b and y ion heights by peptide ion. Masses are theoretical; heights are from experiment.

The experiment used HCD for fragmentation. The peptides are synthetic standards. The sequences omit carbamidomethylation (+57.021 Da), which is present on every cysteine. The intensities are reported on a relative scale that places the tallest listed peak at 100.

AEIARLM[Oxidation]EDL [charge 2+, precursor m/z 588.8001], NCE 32
132.1019 28 y1
201.0870 100 b2
247.1288 23 y2
314.1711 13 b3
376.1714 2 y3
385.2082 2 b4
401.2180 2 b7²⁺
488.7602 3 y8²⁺
523.2068 3 y4
541.3093 23 b5
636.2909 1 y5
654.3933 12 b6
792.3920 15 y6
801.4287 21 b7
863.4291 60 y7
930.4713 15 b8
976.5132 58 y8
1045.4983 28 b9
1105.5558 4 y9

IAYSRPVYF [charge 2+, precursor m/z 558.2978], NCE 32
166.0863 17 y1
185.1284 23 b2
329.1496 10 y2
344.6925 1 b6²⁺
348.1918 1 b3
525.2708 3 y4
591.3250 5 b5
681.3719 4 y5
768.4039 24 y6
787.4461 18 b7
931.4672 100 y7
950.5094 12 b8
1002.5043 62 y8

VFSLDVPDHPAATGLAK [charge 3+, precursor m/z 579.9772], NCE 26
147.1128 1 y1
218.1499 2 y2
247.1441 18 b2
334.1761 5 b3
364.7187 2 y8²⁺
433.2481 2 y9²⁺
539.2880 30 y11²⁺
562.2871 2 b5
588.8222 18 y12²⁺
646.3357 23 y13²⁺
702.8777 14 y14²⁺
728.4301 8 y8
746.3937 100 y15²⁺
819.9279 15 y16²⁺
865.4890 2 y9
1077.5687 14 y11

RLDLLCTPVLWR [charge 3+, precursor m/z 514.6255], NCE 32
175.1190 8 y1
306.1974 4 b5²⁺
335.7054 25 y5²⁺
361.1983 9 y2
385.2194 20 b3
386.2292 6 y6²⁺
474.2823 28 y3
498.3035 68 b4
573.3508 19 y4
611.3875 55 b5
670.4035 100 y5
872.4658 10 b7
931.4818 8 y7

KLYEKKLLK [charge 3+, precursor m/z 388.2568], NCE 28
147.1128 37 y1
242.1863 7 b2
251.1916 7 y4²⁺
260.1969 19 y2
315.2391 22 y5²⁺
373.2809 28 y3
379.7604 2 y6²⁺
395.7447 5 b6²⁺
405.2496 4 b3
452.2867 22 b7²⁺
461.2920 60 y7²⁺
501.3759 26 y4
508.8288 29 b8²⁺
517.8340 100 y8²⁺
534.2922 8 b4
629.4709 19 y5
662.3872 19 b5
758.5134 28 y6
790.4822 2 b6
903.5662 4 b7
921.5768 13 y7

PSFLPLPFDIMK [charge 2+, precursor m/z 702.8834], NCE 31
147.1128 2 y1
185.0921 18 b2
278.1533 3 y2
332.1605 62 b3
391.2374 3 y3
445.2445 18 b4
480.7648 3 y8²⁺
506.2643 4 y4
542.2973 3 b5
655.3813 5 b6
750.3855 48 y6
863.4695 6 y7
960.5223 100 y8
1014.5295 2 b9
1073.6063 11 y9
1220.6748 7 y10
1307.7068 7 y11

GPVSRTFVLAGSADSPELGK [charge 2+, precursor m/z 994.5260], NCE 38
147.1128 22 y1
155.0815 9 b2
204.1343 70 y2
254.1499 7 b3
317.2183 78 y3
341.1819 2 b4
446.2609 7 y4
497.2831 13 b5
514.7980 4 b10²⁺
543.3137 65 y5
586.8248 1 b12²⁺
598.3307 6 b6
630.3457 34 y6
679.8568 2 b14²⁺
723.3728 4 b15²⁺
745.3992 18 b7
746.3881 1 y15²⁺
844.4676 40 b8
903.4418 2 y9
957.5516 42 b9
960.4633 8 y10
1028.5887 38 b10
1031.5004 5 y11
1085.6102 19 b11
1172.6422 12 b12
1243.6793 12 b13
1358.7063 100 b14
1445.7383 24 b15
1671.8336 10 b17